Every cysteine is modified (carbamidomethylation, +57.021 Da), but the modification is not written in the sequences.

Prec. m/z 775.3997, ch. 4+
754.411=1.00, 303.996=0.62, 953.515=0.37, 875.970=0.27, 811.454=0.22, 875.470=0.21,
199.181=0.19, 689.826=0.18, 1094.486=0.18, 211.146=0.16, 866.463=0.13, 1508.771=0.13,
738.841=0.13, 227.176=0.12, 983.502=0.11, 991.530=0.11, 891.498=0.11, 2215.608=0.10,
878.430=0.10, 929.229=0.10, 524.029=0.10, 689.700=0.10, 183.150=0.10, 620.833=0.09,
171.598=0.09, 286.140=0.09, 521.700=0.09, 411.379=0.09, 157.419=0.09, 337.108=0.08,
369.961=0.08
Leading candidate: LIVGGM(ox)M(ox)GSSEVGVELPFQLMHPKPDAVK
Match probability: 60%
Interpreted peaks:
ion	m/z
y(13)²⁺	754.411
y(17)²⁺	953.515
y(15)²⁺ iso1	875.970
y(15)²⁺	875.470
a(2)	199.181
b(11)	1094.486
internal LP	211.146
y(15)-H2O²⁺	866.463
b(2)	227.176
y(8)	891.498
internal LP-CO	183.150
internal EVG	286.140

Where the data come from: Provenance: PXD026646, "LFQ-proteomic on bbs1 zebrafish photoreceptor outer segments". Source species: Danio rerio. Experimental condition: material: photoreceptor outer segments (retina); genotype: wild type sibling; time: adult, 5 months; extract: sucrose gradient enriched outer segments. The proteins were cleaved with trypsin. Which instrument and fragmentation? Q Exactive HF and HCD.